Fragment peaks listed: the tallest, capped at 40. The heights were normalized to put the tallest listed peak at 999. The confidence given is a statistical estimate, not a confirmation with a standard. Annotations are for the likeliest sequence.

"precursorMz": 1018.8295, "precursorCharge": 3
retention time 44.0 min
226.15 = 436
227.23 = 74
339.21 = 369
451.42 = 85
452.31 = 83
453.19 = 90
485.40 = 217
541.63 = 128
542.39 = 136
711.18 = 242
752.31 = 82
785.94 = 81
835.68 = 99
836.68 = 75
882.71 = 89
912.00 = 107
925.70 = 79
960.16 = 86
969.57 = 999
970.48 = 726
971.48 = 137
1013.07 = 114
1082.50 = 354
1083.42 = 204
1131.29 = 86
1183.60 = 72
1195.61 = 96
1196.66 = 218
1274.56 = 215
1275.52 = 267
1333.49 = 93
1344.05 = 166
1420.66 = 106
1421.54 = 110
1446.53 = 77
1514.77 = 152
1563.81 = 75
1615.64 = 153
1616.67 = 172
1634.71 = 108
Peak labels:
- b4(2+), 226.15
- b4, 451.42
- y4 or y9(2+), 485.40
- y10(2+), 541.63
- y5, 542.39
- y13(2+), 711.18
- a7 or y14-18(2+), 752.31
- y9, 969.57
- y9 isotope, 970.48
- parent-18(3+), 1013.07
- y10, 1082.50
- y10 isotope, 1083.42
- b22-18(2+), 1183.60
- y11 or y22(2+), 1195.61
- b12, 1333.49
- y13, 1420.66
- y13 isotope, 1421.54
- b13, 1446.53
- b15-18, 1616.67
- b15, 1634.71
Best match: ASEYITDVHSN(deam)DLSTPQILPSNEGVNPR, probability 0.50; else ASEYITDVHSNDLSTPQILPSNEGVNPR selected as M+1, probability 0.20; else ASEYITDVHSNDLSTPQILPSN(deam)EGVNPR, probability 0.05; else other, probability 0.25

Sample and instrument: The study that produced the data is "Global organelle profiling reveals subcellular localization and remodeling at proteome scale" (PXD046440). The study covers Homo sapiens and Human coronavirus OC43. The sample: strain: HEK293; material: cells. Enzyme used for proteolysis: trypsin. These are HCD spectra acquired on Orbitrap Fusion Lumos. MS2 resolution: low (0.5 m/z tolerance).